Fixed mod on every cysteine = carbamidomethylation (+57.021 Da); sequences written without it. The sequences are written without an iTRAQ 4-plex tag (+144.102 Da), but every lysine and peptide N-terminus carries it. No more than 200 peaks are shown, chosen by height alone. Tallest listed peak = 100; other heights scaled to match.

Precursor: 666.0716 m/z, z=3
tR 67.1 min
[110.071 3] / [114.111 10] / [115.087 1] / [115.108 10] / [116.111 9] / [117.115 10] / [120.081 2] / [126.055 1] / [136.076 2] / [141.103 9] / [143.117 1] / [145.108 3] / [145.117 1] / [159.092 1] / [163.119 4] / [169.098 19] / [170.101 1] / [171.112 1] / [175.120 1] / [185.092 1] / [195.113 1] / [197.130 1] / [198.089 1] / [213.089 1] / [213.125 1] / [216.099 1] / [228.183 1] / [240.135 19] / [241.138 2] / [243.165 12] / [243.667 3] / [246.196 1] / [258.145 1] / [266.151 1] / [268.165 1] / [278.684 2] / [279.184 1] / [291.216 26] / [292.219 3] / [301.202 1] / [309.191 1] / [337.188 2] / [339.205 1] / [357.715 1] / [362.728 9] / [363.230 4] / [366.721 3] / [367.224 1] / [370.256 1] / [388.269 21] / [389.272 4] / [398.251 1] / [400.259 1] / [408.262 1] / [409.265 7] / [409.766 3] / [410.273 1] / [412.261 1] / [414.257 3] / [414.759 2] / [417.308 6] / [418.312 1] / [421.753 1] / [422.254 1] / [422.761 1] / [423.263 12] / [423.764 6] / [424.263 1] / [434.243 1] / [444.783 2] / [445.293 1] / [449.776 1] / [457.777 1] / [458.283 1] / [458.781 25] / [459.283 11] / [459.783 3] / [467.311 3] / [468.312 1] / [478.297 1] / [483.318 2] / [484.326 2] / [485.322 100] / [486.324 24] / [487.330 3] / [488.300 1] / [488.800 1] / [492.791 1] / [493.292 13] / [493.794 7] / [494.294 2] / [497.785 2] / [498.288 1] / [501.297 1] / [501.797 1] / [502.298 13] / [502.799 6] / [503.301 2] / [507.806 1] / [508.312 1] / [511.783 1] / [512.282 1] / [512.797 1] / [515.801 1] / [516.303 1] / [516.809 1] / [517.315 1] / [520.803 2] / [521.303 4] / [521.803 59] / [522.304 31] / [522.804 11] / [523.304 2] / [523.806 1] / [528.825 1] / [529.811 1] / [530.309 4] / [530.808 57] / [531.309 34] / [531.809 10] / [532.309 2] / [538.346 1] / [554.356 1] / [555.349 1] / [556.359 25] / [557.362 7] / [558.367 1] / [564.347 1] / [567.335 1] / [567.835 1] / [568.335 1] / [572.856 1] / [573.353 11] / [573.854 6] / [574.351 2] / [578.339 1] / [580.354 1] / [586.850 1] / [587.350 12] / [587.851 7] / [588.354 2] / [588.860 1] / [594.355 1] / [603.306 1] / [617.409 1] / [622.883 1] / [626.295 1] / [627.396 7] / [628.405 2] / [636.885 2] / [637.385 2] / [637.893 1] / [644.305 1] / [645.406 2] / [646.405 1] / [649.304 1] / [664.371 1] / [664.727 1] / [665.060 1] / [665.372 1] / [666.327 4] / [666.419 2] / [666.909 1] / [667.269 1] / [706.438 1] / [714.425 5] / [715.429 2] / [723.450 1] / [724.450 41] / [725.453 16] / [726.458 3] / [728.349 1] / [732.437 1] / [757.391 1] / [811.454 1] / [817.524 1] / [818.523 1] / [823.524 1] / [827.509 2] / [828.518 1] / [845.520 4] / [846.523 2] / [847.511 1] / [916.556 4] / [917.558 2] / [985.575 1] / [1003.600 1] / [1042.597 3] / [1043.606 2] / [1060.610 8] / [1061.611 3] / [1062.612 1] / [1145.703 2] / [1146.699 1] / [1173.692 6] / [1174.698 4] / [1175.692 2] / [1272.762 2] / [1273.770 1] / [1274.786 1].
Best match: KPMSLASGLVPAAPPK 0.99
Mods: only the fixed ones | Elemental formula: C83[13C]9H158N21[15N]3O22S | Matched intensity: 88% | Cleavages seen: 14 of 15 | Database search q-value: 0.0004 | Protein: Microtubule-associated protein 4 (MAP4, P27816) | Position in protein: 739-754 | Taxon: Homo sapiens | Observed mass: 1995.193 Da
Peak annotations:
114.111 reporter
115.108 reporter
116.111 reporter
117.115 reporter
141.103 PA-CO internal
143.117 GL-CO internal
145.108 tag ion
169.098 PA internal
170.101 PA internal isotope
171.112 GL internal
195.113 PP internal
197.130 VP internal
198.089 ASG-H2O internal
216.099 ASG internal
240.135 PAA internal
241.138 PAA internal isotope
243.165 y3(2+)
243.667 y3(2+) isotope
258.145 SGL internal
266.151 APP internal
268.165 VPA internal
278.684 y4(2+)
279.184 y4(2+) isotope
291.216 y1
292.219 y1 isotope
337.188 PAAP internal
339.205 VPAA internal
357.715 b4-H2O(2+)
362.728 y6(2+)
363.230 y6(2+) isotope
366.721 b4(2+)
367.224 b4(2+) isotope
370.256 y2-H2O
388.269 y2
389.272 y2 isotope
412.261 y7(2+)
414.257 b5-H2O(2+)
414.759 b5-H2O(2+) isotope
417.308 b1
418.312 b1 isotope
423.263 b5(2+)
423.764 b5(2+) isotope
424.263 b5(2+) 2nd isotope
434.243 PAAPP internal
449.776 b6-H2O(2+)
458.781 b6(2+)
459.283 b6(2+) isotope
459.783 b6(2+) 2nd isotope
467.311 y3-H2O
468.312 y3-H2O isotope
485.322 y3
486.324 y3 isotope
487.330 y3 2nd isotope
493.292 b7-H2O(2+)
493.794 b7-H2O(2+) isotope
494.294 b7-H2O(2+) 2nd isotope
502.298 b7(2+)
502.799 b7(2+) isotope
503.301 b7(2+) 2nd isotope
521.803 b8-H2O(2+)
522.304 b8-H2O(2+) isotope
522.804 b8-H2O(2+) 2nd isotope
523.304 b8-H2O(2+) 3rd isotope
530.808 b8(2+)
531.309 b8(2+) isotope
531.809 b8(2+) 2nd isotope
532.309 b8(2+) 3rd isotope
538.346 y4-H2O
556.359 y4
557.362 y4 isotope
558.367 y4 2nd isotope
587.350 b9(2+)
587.851 b9(2+) isotope
588.354 b9(2+) 2nd isotope
588.860 b9(2+) 3rd isotope
617.409 a3
627.396 y5
628.405 y5 isotope
636.885 b10(2+)
637.385 b10(2+) isotope
637.893 b10(2+) 2nd isotope
645.406 b3
646.405 b3 isotope
714.425 b4-H2O
715.429 b4-H2O isotope
724.450 y6
725.453 y6 isotope
726.458 y6 2nd isotope
732.437 b4
817.524 a5
818.523 a5 isotope
823.524 y7
827.509 b5-H2O
828.518 b5-H2O isotope
845.520 b5
846.523 b5 isotope
916.556 b6
917.558 b6 isotope
985.575 b7-H2O
1042.597 b8-H2O
1043.606 b8-H2O isotope
1060.610 b8
1061.611 b8 isotope
1062.612 b8 2nd isotope
1145.703 a9
1146.699 a9 isotope
1173.692 b9
1174.698 b9 isotope
1175.692 b9 2nd isotope
1272.762 b10
1273.770 b10 isotope
1274.786 b10 2nd isotope

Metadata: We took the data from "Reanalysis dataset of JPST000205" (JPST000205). Biological source: Homo sapiens. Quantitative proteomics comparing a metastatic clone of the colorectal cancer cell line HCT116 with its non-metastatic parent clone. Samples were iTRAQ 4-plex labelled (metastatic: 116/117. The sample: strain: HCT116; material: cells; health: colorectal cancer; itraq mix: metastatic clone (116, 117) vs non-metastatic parent clone (114, 115). Peptides were generated by digestion with trypsin. Note that the instrument was LTQ Orbitrap Velos.